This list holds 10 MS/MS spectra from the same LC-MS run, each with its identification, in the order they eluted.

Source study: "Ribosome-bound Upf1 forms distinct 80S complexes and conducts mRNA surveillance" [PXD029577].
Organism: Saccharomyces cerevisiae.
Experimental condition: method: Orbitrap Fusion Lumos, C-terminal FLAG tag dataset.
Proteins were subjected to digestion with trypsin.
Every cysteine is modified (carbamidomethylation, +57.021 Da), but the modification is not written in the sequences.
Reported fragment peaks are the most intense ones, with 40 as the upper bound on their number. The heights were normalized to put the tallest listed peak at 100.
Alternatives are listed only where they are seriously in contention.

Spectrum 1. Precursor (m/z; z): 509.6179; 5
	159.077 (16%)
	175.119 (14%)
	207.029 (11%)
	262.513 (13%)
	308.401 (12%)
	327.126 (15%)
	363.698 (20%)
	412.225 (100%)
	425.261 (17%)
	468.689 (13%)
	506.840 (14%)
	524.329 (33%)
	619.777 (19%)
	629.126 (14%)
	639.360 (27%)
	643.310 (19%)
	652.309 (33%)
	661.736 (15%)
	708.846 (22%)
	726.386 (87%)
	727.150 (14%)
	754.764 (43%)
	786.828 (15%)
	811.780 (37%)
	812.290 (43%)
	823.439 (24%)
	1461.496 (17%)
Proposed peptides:
* DADSHSDNDHDSPDNVPSDVHLR (probable, 90%)
Peak assignments: a2 (159.077) | y1 (175.119) | y6++ (363.698) | y7++ (412.225) | y3 (425.261) | y4 (524.329) | y5 (639.360) | y6 (726.386) | b14++ (754.764) | b15++ (811.780) | y7 (823.439)

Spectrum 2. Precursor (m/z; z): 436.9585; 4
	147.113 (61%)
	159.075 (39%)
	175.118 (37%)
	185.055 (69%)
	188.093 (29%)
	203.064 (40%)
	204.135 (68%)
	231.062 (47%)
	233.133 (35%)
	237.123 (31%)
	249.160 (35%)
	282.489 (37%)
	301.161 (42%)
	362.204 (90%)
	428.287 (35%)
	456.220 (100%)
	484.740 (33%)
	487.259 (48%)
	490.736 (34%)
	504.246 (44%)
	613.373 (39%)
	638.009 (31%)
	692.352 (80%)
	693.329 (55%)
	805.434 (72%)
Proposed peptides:
* DDITGSSTYIHVHDGK (probable, 90%)
Peak assignments: y1 (147.113) | a2 (203.064) | y2 (204.135) | b2 (231.062) | y4 (456.220) | y6 (692.352) | y7 (805.434)

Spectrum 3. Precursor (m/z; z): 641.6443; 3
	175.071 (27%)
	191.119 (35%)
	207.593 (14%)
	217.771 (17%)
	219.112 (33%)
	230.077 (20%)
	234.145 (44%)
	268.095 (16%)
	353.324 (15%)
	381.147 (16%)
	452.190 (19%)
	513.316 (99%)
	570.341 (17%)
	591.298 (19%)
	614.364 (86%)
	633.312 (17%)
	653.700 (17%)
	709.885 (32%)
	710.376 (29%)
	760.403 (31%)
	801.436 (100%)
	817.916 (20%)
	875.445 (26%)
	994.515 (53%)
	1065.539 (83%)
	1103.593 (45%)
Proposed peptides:
* SSNDTSDISSKPLLEDSK (probable, 90%)
Peak assignments: b2 (175.071) | y2 (234.145) | y5 (591.298) | y14++ (760.403) | y7 (801.436) | y15++ (817.916) | y10 (1103.593)

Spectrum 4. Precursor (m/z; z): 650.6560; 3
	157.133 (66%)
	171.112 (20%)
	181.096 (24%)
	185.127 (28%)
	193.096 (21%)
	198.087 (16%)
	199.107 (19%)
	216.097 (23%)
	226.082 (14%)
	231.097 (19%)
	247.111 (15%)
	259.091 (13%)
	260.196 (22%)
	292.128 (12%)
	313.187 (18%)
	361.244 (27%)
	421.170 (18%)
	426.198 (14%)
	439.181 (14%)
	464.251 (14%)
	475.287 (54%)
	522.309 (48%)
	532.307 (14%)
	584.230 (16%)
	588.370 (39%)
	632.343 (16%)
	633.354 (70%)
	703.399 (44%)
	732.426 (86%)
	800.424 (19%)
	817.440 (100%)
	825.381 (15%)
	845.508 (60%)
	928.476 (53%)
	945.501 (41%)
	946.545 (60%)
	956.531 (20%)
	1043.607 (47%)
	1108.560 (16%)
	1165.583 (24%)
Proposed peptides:
* ALQGATNEGYQNDINTIK (confident, 99%)
Peak assignments: a2 (157.133) | b2 (185.127) | TN-H2O internal (198.087) | TN internal (216.097) | y2 (260.196) | YQ internal (292.128) | b3 (313.187) | y3 (361.244) | y8-H2O++ (464.251) | y4 (475.287) | y5 (588.370) | y6 (703.399) | y7 (817.440) | b9-NH3 (825.381) | y8-NH3 (928.476) | y8 (945.501) | y9 (1108.560) | y10 (1165.583)
Probably mixed in: EEPTIVTASNLK/2 at m/z 651.35, with b2 (259.091) | y5 (532.307) | y6 (633.354) | y7 (732.426) | y8 (845.508) | y10 (1043.607)

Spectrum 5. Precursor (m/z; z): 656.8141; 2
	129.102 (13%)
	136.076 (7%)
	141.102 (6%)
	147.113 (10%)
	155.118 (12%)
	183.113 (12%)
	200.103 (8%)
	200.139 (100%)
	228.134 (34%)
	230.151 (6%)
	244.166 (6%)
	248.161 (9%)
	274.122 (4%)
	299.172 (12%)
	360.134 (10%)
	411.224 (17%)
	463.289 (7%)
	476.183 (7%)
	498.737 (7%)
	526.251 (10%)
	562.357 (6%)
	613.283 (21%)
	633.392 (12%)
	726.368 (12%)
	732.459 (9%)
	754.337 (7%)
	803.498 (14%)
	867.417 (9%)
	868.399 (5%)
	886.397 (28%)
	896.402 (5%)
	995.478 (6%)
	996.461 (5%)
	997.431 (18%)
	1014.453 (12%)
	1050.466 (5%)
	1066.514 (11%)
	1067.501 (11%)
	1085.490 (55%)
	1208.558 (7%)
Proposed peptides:
* NIAQCLSDYTK (confident, 99%)
Peak assignments: y1-H2O (129.102) | imm(Y) (136.076) | y1 (147.113) | AQ internal (200.103) | a2 (200.139) | b2 (228.134) | y2-H2O (230.151) | y2 (248.161) | CL internal (274.122) | b3 (299.172) | AQC internal (360.134) | y3 (411.224) | CLSD internal (476.183) | y4 (526.251) | y5 (613.283) | y6 (726.368) | y7 (886.397) | y8-NH3 (997.431) | y8 (1014.453) | y9 (1085.490)

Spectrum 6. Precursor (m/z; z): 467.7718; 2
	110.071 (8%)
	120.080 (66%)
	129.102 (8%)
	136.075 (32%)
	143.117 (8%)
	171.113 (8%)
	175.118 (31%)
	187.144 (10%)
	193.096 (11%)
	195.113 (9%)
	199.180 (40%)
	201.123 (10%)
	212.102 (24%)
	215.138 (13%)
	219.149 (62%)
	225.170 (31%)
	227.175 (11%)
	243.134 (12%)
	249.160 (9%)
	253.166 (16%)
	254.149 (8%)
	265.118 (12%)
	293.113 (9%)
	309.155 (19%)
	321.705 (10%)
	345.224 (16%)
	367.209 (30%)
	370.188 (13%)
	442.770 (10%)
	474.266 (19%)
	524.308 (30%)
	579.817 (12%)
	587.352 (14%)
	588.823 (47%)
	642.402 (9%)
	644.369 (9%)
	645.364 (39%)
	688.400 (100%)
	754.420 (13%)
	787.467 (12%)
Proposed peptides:
* FVTLEGIR (confident, 99%)
Peak assignments: imm(F) (120.080) | y1 (175.118) | a2 (219.149) | y3 (345.224) | y4 (474.266) | y5 (587.352) | y6 (688.400) | y7 (787.467)

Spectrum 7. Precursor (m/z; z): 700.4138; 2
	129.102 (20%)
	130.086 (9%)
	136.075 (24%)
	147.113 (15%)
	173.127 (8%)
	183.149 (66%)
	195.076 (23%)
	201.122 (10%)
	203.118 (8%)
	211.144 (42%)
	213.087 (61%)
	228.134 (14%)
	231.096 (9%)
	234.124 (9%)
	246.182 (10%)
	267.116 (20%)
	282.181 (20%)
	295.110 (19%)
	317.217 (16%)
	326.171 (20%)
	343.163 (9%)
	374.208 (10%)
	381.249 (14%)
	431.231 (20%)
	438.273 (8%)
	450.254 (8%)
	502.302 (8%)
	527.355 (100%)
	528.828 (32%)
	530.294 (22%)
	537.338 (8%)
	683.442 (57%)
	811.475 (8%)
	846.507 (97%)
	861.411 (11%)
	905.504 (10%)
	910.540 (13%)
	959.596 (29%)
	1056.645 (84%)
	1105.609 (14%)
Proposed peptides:
* ETLPLYGVPIAVK (confident, 99%)
Peak assignments: y1-H2O (129.102) | y1-NH3 (130.086) | imm(Y) (136.075) | y1 (147.113) | LP-CO internal (183.149) | LP internal (211.144) | b2-H2O (213.087) | b2 (231.096) | y2 (246.182) | PIA internal (282.181) | y3 (317.217) | b3-H2O (326.171) | PLY internal (374.208) | VPIA internal (381.249) | PLYG internal (431.231) | y5 (527.355) | y10++ (528.828) | PLYGV internal (530.294) | y7 (683.442) | y8 (846.507) | y9 (959.596) | y10 (1056.645)

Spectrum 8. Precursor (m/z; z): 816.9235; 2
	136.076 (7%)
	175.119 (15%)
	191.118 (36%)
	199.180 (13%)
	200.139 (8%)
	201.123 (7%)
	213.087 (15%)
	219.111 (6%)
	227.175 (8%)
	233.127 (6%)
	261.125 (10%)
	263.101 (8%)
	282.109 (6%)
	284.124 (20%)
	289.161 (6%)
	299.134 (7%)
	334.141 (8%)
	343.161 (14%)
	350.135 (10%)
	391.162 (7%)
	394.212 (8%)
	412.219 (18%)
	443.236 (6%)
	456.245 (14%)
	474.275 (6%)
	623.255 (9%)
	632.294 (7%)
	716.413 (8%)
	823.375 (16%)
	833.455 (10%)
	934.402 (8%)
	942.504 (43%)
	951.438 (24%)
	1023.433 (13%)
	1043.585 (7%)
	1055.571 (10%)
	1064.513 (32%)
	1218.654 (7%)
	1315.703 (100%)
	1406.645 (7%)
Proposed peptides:
* LLNDIIQSLSNSCR (confident, 99%)
Peak assignments: y1 (175.119) | a2 (199.180) | b2 (227.175) | LND internal (343.161) | b4 (456.245) | y5 (623.255) | y7 (823.375) | y8-NH3 (934.402) | y8 (951.438) | y9 (1064.513)

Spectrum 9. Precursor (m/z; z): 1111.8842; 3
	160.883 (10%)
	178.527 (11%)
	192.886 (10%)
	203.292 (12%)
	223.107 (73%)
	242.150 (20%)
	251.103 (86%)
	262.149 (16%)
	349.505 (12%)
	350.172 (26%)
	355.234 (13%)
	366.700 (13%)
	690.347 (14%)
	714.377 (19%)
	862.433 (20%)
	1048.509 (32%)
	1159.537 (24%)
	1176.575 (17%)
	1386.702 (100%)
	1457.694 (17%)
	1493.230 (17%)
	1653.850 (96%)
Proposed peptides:
* SYVAGENESSATGWLKPAVPIQWATAIDESR (probable, 90%)
Peak assignments: a2 (223.107) | IQ internal (242.150) | b2 (251.103) | y2 (262.149) | b3 (350.172) | y6 (690.347) | y8 (862.433) | y9 (1048.509) | y10-NH3 (1159.537) | y10 (1176.575) | y12 (1386.702) | y15 (1653.850)

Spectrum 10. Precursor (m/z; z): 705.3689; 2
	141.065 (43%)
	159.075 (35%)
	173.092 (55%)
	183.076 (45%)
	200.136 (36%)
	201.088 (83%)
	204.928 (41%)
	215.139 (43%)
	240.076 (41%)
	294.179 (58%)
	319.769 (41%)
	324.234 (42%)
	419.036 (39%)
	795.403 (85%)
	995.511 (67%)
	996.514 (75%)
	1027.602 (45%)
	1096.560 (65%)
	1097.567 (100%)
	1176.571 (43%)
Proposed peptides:
* EAITSLWDSIFK (probable, 90%)
Peak assignments: a2 (173.092) | b2-H2O (183.076) | b2 (201.088) | IT internal (215.139) | y2 (294.179) | y6 (795.403) | y8 (995.511) | y8 13C (996.514) | y9 (1096.560)